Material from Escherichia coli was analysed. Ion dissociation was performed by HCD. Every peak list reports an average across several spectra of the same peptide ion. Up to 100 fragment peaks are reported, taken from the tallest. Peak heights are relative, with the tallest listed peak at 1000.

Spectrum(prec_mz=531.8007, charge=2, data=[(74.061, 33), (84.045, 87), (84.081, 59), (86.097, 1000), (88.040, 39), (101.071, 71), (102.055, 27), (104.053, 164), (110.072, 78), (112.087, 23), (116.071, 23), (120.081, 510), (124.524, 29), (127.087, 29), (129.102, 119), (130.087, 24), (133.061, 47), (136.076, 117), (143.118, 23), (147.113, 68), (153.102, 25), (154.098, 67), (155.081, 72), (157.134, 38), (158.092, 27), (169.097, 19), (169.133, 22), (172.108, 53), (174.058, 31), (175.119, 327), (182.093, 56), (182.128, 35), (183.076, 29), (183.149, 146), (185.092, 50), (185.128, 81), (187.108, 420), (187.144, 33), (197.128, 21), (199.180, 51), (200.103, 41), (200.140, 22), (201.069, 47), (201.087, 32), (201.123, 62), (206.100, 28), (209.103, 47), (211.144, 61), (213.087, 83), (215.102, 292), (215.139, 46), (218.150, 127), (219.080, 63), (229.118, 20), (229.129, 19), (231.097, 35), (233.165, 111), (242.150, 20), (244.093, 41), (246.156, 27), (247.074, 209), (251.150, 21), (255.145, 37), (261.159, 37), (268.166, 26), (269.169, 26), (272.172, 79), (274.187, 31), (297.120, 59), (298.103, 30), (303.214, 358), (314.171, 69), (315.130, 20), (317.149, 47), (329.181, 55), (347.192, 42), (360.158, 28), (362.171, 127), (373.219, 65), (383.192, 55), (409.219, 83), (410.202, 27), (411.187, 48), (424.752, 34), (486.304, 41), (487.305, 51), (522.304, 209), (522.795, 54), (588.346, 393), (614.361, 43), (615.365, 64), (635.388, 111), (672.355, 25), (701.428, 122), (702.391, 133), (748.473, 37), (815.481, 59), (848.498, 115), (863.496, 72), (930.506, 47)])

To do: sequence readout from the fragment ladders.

The precursor ion (m/z 531.8007, charge 2+) has a neutral mass of 1061.587 Da.

Here is the y series, read from the C-terminus and starting from water plus a proton (19.018):
y1 175.119: +156.101 = R
y2 246.156: +71.037 = A
y3 409.219: +163.063 = Y
y4 522.304: +113.085 = L/I
y5 635.388: +113.084 = L/I
y6 748.473: +113.085 = L/I
y7 863.496: +115.023 = D
End of the y ladder to MH+: 199.10 = a gap that may be A + Q (this step gives no order)

b series, read from the N-terminus, starting from a proton (1.007):
b2 200.103: +199.096 = a gap that may be A + Q (this step gives no order)
b3 315.130: +115.027 = D

Result: [199.096 Da]DLLLYAR, incomplete where a mass is shown. I and L are not distinguished.

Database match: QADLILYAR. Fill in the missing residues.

Gap 199.096 -> QA (199.096)
The whole peptide comes to 1061.587 Da, against 1061.587 measured.

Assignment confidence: secure
What each peak is: 84.045 immonium Q-NH3; 86.097 immonium L/I; 88.040 immonium D; 101.071 a1; 112.087 immonium R-NH3; 136.076 immonium Y; 158.092 y1-NH3; 172.108 a2; 175.119 y1; 182.093 b2-H2O; 183.076 b2-NH3; 200.103 b2; 229.129 y2-NH3; 246.156 y2; 297.120 b3-H2O; 298.103 b3-NH3; 315.130 b3; 409.219 y3; 410.202 b4-H2O; 411.187 b4-NH3; 522.304 y4; 522.795 parent-H2O++; 635.388 y5; 748.473 y6; 863.496 y7